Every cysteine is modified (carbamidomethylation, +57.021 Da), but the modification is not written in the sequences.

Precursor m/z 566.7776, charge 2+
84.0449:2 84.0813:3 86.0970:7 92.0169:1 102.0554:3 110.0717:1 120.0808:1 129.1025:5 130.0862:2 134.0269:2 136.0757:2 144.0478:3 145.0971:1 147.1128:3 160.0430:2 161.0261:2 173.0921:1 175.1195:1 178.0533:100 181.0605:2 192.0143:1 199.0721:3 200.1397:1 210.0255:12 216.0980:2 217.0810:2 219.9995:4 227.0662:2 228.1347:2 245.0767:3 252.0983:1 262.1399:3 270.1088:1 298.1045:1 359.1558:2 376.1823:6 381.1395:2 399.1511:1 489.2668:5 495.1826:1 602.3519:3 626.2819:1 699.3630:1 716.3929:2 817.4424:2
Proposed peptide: EDATNLLNDK
Confidence in the match: secure
Chemical formula: C46H77N13O20 | Calculated mass: 1131.5408 Da | Error: -0.1 ppm | Matched intensity: 28% | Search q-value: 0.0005 | Protein match: Endoplasmin, putative (PF3D7_1222300, Q8I0V4) | Residues the ladder does not order: E1-D2
Peak identities:
84.0449 2 immonium E-H2O
84.0813 3 immonium K-NH3
86.0970 7 immonium L/I
92.0169 1 ?
102.0554 3 a1
110.0717 1 ?
120.0808 1 ?
129.1025 5 y1-H2O
130.0862 2 y1-NH3
134.0269 2 ?
136.0757 2 ?
144.0478 3 ?
145.0971 1 ?
147.1128 3 y1
160.0430 2 ?
161.0261 2 ?
173.0921 1 ?
175.1195 1 ?
178.0533 100 ?
181.0605 2 ?
192.0143 1 ?
199.0721 3 ?
200.1397 1 ?
210.0255 12 ?
216.0980 2 ?
217.0810 2 a2
219.9995 4 ?
227.0662 2 b2-H2O
228.1347 2 ?
245.0767 3 b2
252.0983 1 ?
262.1399 3 y2
270.1088 1 ?
298.1045 1 b3-H2O
359.1558 2 y3-NH3
376.1823 6 y3
381.1395 2 ?
399.1511 1 b4-H2O
489.2668 5 y4
495.1826 1 ?
602.3519 3 y5
626.2819 1 b6-H2O
699.3630 1 y6-NH3
716.3929 2 y6
817.4424 2 y7

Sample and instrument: Organism(s): Plasmodium falciparum 3D7. Recorded for this sample: material: parasite lysate (asexual erythrocytic stages); genotype: PfCullin-1 GFP knock-in; treatment: GFP-Trap immunoprecipitation; time: asynchronous culture; medium: RPMI 1640-albumax with human erythrocytes; extract: GFP-Trap eluate, in-gel tryptic digest. The proteins had been digested by trypsin. How were the spectra acquired? On Q Exactive HF, using HCD.